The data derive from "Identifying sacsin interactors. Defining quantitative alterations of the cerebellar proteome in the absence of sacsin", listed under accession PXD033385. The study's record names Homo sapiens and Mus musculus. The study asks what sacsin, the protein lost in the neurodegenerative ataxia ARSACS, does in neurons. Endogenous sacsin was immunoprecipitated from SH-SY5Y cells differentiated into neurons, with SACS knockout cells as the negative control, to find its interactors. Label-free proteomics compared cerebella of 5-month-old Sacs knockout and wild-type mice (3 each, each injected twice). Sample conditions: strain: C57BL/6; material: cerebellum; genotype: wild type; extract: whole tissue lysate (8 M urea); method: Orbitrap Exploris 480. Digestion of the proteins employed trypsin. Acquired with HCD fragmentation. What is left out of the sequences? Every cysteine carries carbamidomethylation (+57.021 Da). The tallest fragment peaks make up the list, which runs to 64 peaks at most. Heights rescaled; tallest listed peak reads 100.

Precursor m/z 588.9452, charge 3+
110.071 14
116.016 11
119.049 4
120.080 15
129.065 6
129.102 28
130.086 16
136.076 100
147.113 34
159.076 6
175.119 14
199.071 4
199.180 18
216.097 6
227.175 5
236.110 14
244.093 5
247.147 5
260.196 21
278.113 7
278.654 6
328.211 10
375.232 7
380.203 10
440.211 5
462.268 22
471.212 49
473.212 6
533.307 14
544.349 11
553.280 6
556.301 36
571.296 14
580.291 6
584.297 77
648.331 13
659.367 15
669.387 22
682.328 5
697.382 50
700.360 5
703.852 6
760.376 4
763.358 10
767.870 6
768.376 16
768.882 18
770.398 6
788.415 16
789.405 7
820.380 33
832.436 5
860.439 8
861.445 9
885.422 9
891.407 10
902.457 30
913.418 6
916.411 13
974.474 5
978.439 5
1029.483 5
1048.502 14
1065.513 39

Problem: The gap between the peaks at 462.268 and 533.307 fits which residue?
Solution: Measured gap 71.039 versus residue mass 71.037: a match to alanine (A).

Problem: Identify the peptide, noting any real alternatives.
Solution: {"AGSELLESSAGDDASSLR": "99%"}

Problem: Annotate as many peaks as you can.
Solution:
ion	m/z
y1 +R	175.119
y3 +SL	375.232
y4 +S	462.268
y5 +A	533.307
y6 +D	648.331
y7 +D	763.358
y8 +G	820.380
y9 +A	891.407
y10 +S	978.439
b2 +AG	129.065
b3 +S	216.097
b7	700.360
b5-H2O	440.211
b7-H2O	682.328
Further peaks fit a co-eluting peptide: RGPCIIYNEDNGIIK (3+), giving y1 147.113, y2 260.196, b4 471.212, y5 544.349, b5 584.297, y6 659.367, b6 697.382, y7 788.415, b7 860.439, y8 902.457